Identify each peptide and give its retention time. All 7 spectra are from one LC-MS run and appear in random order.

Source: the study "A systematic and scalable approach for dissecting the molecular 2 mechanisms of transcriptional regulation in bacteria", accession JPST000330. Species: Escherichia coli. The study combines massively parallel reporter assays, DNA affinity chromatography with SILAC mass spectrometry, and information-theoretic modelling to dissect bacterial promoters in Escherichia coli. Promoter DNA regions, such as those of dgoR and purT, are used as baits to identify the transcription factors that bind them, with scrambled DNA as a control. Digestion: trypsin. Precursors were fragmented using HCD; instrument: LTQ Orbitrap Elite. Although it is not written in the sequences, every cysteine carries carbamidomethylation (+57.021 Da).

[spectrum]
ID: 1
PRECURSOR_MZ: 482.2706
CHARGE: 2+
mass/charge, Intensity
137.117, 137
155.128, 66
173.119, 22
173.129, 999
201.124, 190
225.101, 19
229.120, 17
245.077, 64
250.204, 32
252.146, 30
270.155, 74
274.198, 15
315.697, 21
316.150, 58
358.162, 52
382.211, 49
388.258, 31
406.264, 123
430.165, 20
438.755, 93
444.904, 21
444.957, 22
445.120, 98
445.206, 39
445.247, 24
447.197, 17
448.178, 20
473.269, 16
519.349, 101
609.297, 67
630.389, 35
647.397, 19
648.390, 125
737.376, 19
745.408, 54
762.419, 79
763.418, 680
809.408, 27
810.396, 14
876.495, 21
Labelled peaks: 155.128 y1+ +K[Label:13C(6)15N(2)]; 270.155 y2+ +D; 406.264 y3+ +K[Label:13C(6)15N(2)]; 519.349 y4+ +I; 648.390 y5+ +E; 763.418 y6+ +D; 382.211 y6++; 876.495 y7+ +L; 438.755 y7++; 201.124 b2+ +SL; 316.150 b3+ +D; 809.408 b7+; 137.117 y1-H2O+; 252.146 y2-H2O+; 388.258 y3-H2O+; 315.697 y5-H2O++; 745.408 y6-H2O+; 173.129 a2+; 473.269 precursor-H2O++; 229.120 internal LD; 245.077 internal DE; 250.204 internal IK[Label:13C(6)15N(2)]; 358.162 internal LDE
Candidate sequences:
1. SLDEIK[Label:13C(6)15N(2)]DK[Label:13C(6)15N(2)] (0.99)
RT (min): 13.8

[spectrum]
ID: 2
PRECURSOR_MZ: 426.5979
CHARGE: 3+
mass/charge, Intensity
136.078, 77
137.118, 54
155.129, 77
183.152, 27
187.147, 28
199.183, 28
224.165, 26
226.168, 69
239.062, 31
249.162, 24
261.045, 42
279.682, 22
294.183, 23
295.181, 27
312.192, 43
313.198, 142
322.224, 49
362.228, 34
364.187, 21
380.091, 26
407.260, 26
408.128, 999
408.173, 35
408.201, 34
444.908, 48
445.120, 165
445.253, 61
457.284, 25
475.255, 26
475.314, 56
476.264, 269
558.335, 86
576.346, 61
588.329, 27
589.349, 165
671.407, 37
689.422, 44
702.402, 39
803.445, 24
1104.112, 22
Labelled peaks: 155.129 y1+ +K[Label:13C(6)15N(2)]; 226.168 y2+ +A; 313.198 y3+ +S; 476.264 y4+ +Y; 589.349 y5+ +L; 295.181 y5++; 702.402 y6+ +L; 803.445 y7+ +T; 362.228 b3+ +K[Label:13C(6)15N(2)]QP; 475.314 b4+ +L; 576.346 b5+ +T; 689.422 b6+ +L; 137.118 y1-H2O+; 457.284 b4-H2O+; 558.335 b5-H2O+; 279.682 b5-H2O++; 671.407 b6-H2O+; 294.183 internal PLT-H2O; 312.192 internal PLT; 364.187 internal LYS; 136.078 immonium Y
Candidate sequences:
1. K[Label:13C(6)15N(2)]QPLTLLYSAK[Label:13C(6)15N(2)] (0.99)
RT (min): 40.1

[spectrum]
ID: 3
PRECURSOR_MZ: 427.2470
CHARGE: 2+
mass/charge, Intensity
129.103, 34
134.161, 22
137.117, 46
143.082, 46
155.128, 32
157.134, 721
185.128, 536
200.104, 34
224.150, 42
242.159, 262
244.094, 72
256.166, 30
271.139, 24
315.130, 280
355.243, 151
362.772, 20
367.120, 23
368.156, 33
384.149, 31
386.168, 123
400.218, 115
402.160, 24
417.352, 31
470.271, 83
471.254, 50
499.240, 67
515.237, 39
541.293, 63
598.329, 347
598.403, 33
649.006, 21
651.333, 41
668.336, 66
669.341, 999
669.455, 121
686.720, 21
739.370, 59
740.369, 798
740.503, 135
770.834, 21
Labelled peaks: 155.128 y1+ +K[Label:13C(6)15N(2)]; 242.159 y2+ +S; 355.243 y3+ +I; 470.271 y4+ +D; 598.329 y6+ +GA; 185.128 b2+ +IA; 256.166 b3+ +A; 137.117 y1-H2O+; 224.150 y2-H2O+; 157.134 a2+; 143.082 internal AA; 200.104 internal AAG; 244.094 internal GAD; 271.139 internal AAGA; 315.130 internal AGAD
Candidate sequences:
1. IAAGADISK[Label:13C(6)15N(2)] (0.99)
RT (min): 17.4

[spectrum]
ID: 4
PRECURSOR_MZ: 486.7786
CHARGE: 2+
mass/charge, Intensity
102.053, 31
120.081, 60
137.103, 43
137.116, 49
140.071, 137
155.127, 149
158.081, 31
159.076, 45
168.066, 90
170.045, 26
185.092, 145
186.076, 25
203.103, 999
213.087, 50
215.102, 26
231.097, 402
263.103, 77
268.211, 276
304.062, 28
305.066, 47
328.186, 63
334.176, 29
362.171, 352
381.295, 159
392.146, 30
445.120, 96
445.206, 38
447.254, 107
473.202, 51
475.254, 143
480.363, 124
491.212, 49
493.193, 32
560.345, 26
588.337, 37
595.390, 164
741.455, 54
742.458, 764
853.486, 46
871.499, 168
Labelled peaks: 155.127 y1+ +K[Label:13C(6)15N(2)]; 268.211 y2+ +L; 381.295 y3+ +I; 480.363 y4+ +V; 595.390 y5+ +D; 742.458 y6+ +F; 871.499 y7+ +E; 231.097 b2+ +TE; 493.193 b4+ +FD; 137.116 y1-H2O+; 853.486 y7-H2O+; 213.087 b2-H2O+; 203.103 a2+; 215.102 internal DV; 263.103 internal FD; 328.186 internal DVI; 362.171 internal FDV; 392.146 internal EFD; 475.254 internal FDVI; 491.212 internal EFDV; 102.053 immonium E; 120.081 immonium F
Candidate sequences:
1. TEFDVILK[Label:13C(6)15N(2)] (0.99)
RT (min): 47.6

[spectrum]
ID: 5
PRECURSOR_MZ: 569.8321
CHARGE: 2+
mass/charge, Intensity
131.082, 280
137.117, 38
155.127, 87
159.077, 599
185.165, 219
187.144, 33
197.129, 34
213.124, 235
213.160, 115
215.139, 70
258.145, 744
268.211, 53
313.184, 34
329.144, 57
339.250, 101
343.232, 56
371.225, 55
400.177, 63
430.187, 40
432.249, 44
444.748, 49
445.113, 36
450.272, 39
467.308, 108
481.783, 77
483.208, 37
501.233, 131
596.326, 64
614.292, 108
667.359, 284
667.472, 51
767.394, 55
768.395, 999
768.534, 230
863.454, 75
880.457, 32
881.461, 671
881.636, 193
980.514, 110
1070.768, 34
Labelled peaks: 155.127 y1+ +K[Label:13C(6)15N(2)]; 268.211 y2+ +L; 339.250 y3+ +A; 467.308 y4+ +Q; 159.077 b2+ +SA; 258.145 b3+ +V; 371.225 b4+ +L; 137.117 y1-H2O+; 131.082 a2+; 343.232 a4+; 313.184 internal QAL; 329.144 internal AEQ; 400.177 internal AEQA; 430.187 internal TAEQ
Candidate sequences:
1. SAVLTAEQALK[Label:13C(6)15N(2)] (0.99)
RT (min): 36.9

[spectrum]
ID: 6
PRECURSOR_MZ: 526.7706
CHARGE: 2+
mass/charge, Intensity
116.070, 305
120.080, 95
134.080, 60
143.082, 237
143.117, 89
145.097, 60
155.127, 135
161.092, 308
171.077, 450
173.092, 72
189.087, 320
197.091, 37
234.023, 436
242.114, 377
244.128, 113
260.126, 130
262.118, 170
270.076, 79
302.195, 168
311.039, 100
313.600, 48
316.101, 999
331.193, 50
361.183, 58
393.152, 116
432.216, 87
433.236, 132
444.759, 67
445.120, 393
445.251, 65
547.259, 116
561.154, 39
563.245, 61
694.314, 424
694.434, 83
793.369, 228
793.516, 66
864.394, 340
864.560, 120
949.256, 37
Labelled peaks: 155.127 y1+ +K[Label:13C(6)15N(2)]; 302.195 y2+ +F; 433.236 y3+ +M; 189.087 b2+ +ST; 260.126 b3+ +A; 171.077 b2-H2O+; 242.114 b3-H2O+; 161.092 a2+; 361.183 internal VFN; 120.080 immonium F
Candidate sequences:
1. STAVFNMFK[Label:13C(6)15N(2)] (0.99)
RT (min): 51.1

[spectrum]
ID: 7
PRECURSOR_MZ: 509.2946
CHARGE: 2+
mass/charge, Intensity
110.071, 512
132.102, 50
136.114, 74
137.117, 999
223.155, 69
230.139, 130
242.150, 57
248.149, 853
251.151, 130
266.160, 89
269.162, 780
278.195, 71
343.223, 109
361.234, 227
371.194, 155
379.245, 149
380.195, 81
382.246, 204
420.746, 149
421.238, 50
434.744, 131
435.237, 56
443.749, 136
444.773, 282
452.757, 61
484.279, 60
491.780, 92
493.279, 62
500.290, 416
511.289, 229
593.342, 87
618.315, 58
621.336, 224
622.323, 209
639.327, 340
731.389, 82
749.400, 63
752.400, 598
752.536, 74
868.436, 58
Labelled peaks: 132.102 y1+ +I; 269.162 y2+ +H; 382.246 y3+ +L; 511.289 y4+ +E; 444.773 y7++ +K[Label:13C(6)15N(2)]LQ; 266.160 b2+ +EK[Label:13C(6)15N(2)]; 379.245 b3+ +L; 443.749 b7++; 251.151 y2-H2O+; 493.279 y4-H2O+; 621.336 y5-H2O+; 622.323 y5-NH3+; 248.149 b2-H2O+; 361.234 b3-H2O+; 434.744 b7-H2O++; 435.237 b7-NH3++; 500.290 precursor-H2O++; 242.150 internal LQ; 371.194 internal LQE; 380.195 internal ELH; 484.279 internal LQEL; 110.071 immonium H
Candidate sequences:
1. EK[Label:13C(6)15N(2)]LQELHI (0.99)
RT (min): 35.4